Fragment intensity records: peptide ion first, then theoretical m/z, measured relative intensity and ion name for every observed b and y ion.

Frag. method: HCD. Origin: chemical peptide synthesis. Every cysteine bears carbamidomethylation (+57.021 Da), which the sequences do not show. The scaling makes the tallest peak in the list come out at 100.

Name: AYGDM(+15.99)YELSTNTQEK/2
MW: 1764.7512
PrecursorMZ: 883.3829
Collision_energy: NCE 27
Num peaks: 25
147.113 8 y1
235.108 19 b2
276.155 12 y2
292.129 6 b3
404.214 9 y3
407.156 12 b4
505.262 17 y4
554.192 18 b5
619.305 18 y5
680.308 8 y11++
717.255 11 b6
720.352 33 y6
737.822 3 y12++
766.333 11 y13++
807.384 100 y7
846.297 16 b7
847.864 18 y14++
920.468 71 y8
959.382 14 b8
1046.414 3 b9
1049.511 53 y9
1212.574 41 y10
1359.610 10 y11
1474.637 3 y12
1531.658 16 y13

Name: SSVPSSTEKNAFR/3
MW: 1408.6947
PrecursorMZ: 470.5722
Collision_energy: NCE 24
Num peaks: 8
175.071 4 b2
476.746 3 y8++
520.262 4 y9++
568.788 100 y10++
618.323 13 y11++
635.362 1 y5
661.839 2 y12++
952.485 1 y8

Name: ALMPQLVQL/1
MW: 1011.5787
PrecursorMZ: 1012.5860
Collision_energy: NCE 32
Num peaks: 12
185.128 16 b2
260.160 21 y2
316.169 11 b3
359.229 5 y3
413.222 5 b4
472.313 5 y4
541.280 29 b5
654.364 53 b6
697.424 100 y6
753.433 26 b7
828.465 8 y7
881.491 5 b8

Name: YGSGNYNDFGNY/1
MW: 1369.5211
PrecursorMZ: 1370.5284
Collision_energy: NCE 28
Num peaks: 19
221.092 2 b2
296.124 10 y2
308.124 4 b3
353.146 6 y3
365.146 3 b4
479.188 46 b5
500.214 15 y4
615.241 8 y5
642.252 48 b6
729.284 24 y6
756.295 41 b7
871.322 100 b8
1006.390 3 y8
1018.390 44 b9
1063.412 7 y9
1075.412 17 b10
1150.444 6 y10
1189.454 44 b11
1207.465 9 y11

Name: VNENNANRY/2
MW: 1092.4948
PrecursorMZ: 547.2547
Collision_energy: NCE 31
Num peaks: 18
182.081 11 y1
214.119 83 b2
338.182 17 y2
343.161 20 b3
376.178 2 y6++
440.699 4 y7++
452.225 47 y3
456.718 4 b8++
457.204 6 b4
497.720 19 y8++
523.262 51 y4
571.247 3 b5
637.305 48 y5
642.284 2 b6
751.348 75 y6
880.391 100 y7
912.428 2 b8
994.434 41 y8

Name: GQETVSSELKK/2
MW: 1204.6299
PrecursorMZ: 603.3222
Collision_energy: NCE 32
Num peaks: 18
147.113 16 y1
186.087 100 b2
275.208 18 y2
315.130 20 b3
388.292 13 y3
395.737 2 y7++
416.178 9 b4
446.261 3 y8++
510.782 11 y9++
515.246 3 b5
517.334 4 y4
574.812 2 y10++
604.366 17 y5
691.398 81 y6
790.467 42 y7
891.515 64 y8
931.437 1 b9
1020.557 76 y9

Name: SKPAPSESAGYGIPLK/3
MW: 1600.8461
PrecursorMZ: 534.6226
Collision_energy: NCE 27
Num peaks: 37
147.113 10 y1
216.134 37 b2
241.142 3 b5++
260.197 4 y2
284.658 1 b6++
345.713 14 y6++
349.179 6 b7++
357.250 100 y3
374.224 5 y7++
384.224 6 b4
392.695 10 b8++
409.742 5 y8++
428.214 5 b9++
453.258 3 y9++
456.725 6 b10++
470.334 8 y4
481.277 3 b5
527.355 69 y5
538.256 2 b11++
566.767 3 b12++
568.309 7 b6
609.822 21 y12++
623.309 2 b13++
645.340 2 y13++
690.419 29 y6
693.867 10 y14++
697.352 18 b7
747.440 100 y7
784.384 16 b8
818.477 18 y8
855.421 6 b9
905.509 17 y9
912.442 13 b10
1034.552 2 y10
1121.584 2 y11
1132.527 6 b12
1218.636 2 y12

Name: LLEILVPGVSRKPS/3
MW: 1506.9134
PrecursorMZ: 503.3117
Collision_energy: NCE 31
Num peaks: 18
106.050 3 y1
203.103 11 y2
227.175 46 b2
356.218 58 b3
365.714 1 y7++
414.240 100 y8++
463.775 17 y9++
469.302 6 b4
520.317 7 y10++
574.331 5 y5
576.859 8 y11++
641.380 12 y12++
673.399 2 y6
697.922 3 y13++
730.421 7 y7
827.473 88 y8
926.542 5 y9
1039.626 3 y10

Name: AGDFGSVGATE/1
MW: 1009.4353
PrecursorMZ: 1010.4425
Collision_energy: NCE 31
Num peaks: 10
244.093 97 b3
249.108 72 y2
391.161 39 b4
448.183 100 b5
476.235 75 y5
535.215 95 b6
563.267 33 y6
634.283 77 b7
691.305 46 b8
762.342 26 b9

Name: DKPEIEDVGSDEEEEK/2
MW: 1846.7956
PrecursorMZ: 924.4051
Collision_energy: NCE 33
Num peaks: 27
147.113 18 y1
244.129 21 b2
276.155 22 y2
341.182 7 b3
405.198 16 y3
470.225 8 b4
534.241 20 y4
583.309 10 b5
663.283 30 y5
712.351 7 b6
778.310 13 y6
802.844 70 y14++
827.378 14 b7
865.342 21 y7
866.892 10 y15++
922.364 100 y8
926.447 7 b8
1021.432 49 y9
1136.459 49 y10
1185.527 3 b11
1265.502 60 y11
1314.570 3 b12
1378.586 41 y12
1443.612 2 b13
1507.628 14 y13
1572.655 3 b14
1604.681 30 y14

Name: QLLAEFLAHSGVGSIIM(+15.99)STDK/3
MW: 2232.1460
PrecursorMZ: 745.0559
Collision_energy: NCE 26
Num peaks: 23
147.113 4 y1
242.150 25 b2
355.234 17 b3
426.271 2 b4
450.219 8 y4
484.242 4 y9++
597.255 8 y5
674.332 23 y13++
709.851 13 y14++
710.339 32 y6
766.393 19 y15++
823.423 8 y7
839.927 51 y16++
904.448 58 y17++
910.455 9 y8
939.967 96 y18++
967.477 34 y9
996.509 100 y19++
1053.051 8 y20++
1066.545 4 y10
1123.566 9 y11
1210.598 15 y12
1347.657 4 y13

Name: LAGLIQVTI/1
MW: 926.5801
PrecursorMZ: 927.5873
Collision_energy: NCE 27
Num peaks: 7
233.150 14 y2
242.150 65 b3
355.234 100 b4
468.318 40 b5
596.377 56 b6
695.445 63 b7
796.493 17 b8

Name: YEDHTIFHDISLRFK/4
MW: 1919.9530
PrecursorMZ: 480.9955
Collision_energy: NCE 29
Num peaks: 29
147.113 9 y1
273.103 4 b4++
293.113 17 b2
294.181 4 y2
323.627 4 b5++
339.194 14 y8+++
382.245 19 y6++
386.833 8 b9+++
388.217 9 y9+++
439.758 21 y7++
450.282 9 y3
505.281 29 y12+++
508.288 67 y8++
543.623 36 y13+++
545.199 4 b4
563.366 16 y4
579.746 21 b9++
581.822 47 y9++
586.637 61 y14+++
638.364 17 y10++
646.247 11 b5
650.398 100 y5
688.888 28 y11++
757.417 10 y12++
759.331 9 b6
763.482 46 y6
878.509 47 y7
906.399 4 b7
1015.568 4 y8

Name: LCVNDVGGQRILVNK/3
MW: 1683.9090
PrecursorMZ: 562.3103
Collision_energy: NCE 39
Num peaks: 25
147.113 35 y1
261.156 75 y2
274.122 79 b2
360.224 20 y3
373.190 3 b3
464.290 2 y8++
473.308 9 y4
492.801 14 y9++
542.335 20 y10++
550.269 3 b10++
586.392 2 y5
599.849 9 y11++
602.260 2 b5
656.870 19 y12++
706.404 12 y13++
742.493 7 y6
786.420 4 y14++
870.552 4 y7
927.573 16 y8
984.595 100 y9
1083.663 28 y10
1099.531 3 b10
1198.690 21 y11
1212.615 4 b11
1312.733 20 y12